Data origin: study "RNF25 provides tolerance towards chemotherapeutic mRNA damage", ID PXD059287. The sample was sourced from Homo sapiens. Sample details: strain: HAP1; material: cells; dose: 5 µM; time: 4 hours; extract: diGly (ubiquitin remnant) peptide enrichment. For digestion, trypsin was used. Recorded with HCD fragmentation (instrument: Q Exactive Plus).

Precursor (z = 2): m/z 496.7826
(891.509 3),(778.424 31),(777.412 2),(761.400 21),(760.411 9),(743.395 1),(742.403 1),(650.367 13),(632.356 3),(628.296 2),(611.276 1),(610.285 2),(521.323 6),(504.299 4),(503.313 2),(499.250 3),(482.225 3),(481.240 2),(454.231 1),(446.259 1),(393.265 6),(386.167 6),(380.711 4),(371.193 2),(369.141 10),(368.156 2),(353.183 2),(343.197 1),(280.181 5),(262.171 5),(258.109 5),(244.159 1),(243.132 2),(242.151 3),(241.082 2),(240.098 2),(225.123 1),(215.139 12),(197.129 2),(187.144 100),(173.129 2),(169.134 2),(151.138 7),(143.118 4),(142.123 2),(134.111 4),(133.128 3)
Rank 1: TLQEQLEK[+4.0251]
ID confidence: 0.99
Modifications: a SILAC label on K8
Chemical formula: C42H69[2H]4N11O16
Mass error: +1.9 ppm
Backbone bonds with an ion: 7 of 7
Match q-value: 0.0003
From protein: Pinin (PNN, Q9H307)
Residues: 7-14
Measured neutral mass: 991.551 Da
Fragment ions: y1-H2O 133.128 | y1-NH3 134.111 | y1 151.138 | a2 187.144 | b2-H2O 197.129 | b2 215.139 | int. QE-H2O 240.098 | int. LQ 242.151 | int. QE 258.109 | y2-H2O 262.171 | y2 280.181 | b3 343.197 | int. LQE-H2O 353.183 | int. QEQ-H2O 368.156 | int. LQE 371.193 | y6-H2O^2+ 380.711 | int. QEQ 386.167 | y3 393.265 | y7^2+ 446.259 | b4-H2O 454.231 | int. LQEQ 499.250 | y4-H2O 503.313 | y4-NH3 504.299 | y4 521.323 | y5-H2O 632.356 | y5 650.367 | y6-H2O 760.411 | y6-NH3 761.400 | y6 778.424 | y7 891.509